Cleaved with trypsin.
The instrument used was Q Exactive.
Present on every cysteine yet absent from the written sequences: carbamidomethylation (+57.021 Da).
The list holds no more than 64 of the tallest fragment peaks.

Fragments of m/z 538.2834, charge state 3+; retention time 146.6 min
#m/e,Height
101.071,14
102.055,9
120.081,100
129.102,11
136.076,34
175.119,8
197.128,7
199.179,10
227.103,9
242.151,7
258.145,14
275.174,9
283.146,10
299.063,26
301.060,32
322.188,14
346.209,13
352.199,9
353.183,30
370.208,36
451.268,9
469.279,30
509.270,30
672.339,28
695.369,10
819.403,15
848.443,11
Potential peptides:
- QIQVPEVFYYAQK, 99%
Modified residues: none | Chemical formula: C77H113N17O21 | Calculated mass: 1611.8297 Da | Explained intensity: 79% | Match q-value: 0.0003 | Residues whose order the peaks leave open: Q1-I2, P5-E6, Q12-K13
Identified fragments:
- y2, 275.174
- y3, 346.209
- y4, 509.270
- y5, 672.339
- y6, 819.403
- b2, 242.151
- b3, 370.208
- b4, 469.279
- b6, 695.369
- y1-H2O, 129.102
- y2-NH3, 258.145
- b3-H2O, 352.199
- b3-NH3, 353.183
- b4-H2O, 451.268
- a1, 101.071
- internal VP, 197.128
- internal PE, 227.103
- Imm-E, 102.055
- Imm-F, 120.081
- Imm-Y, 136.076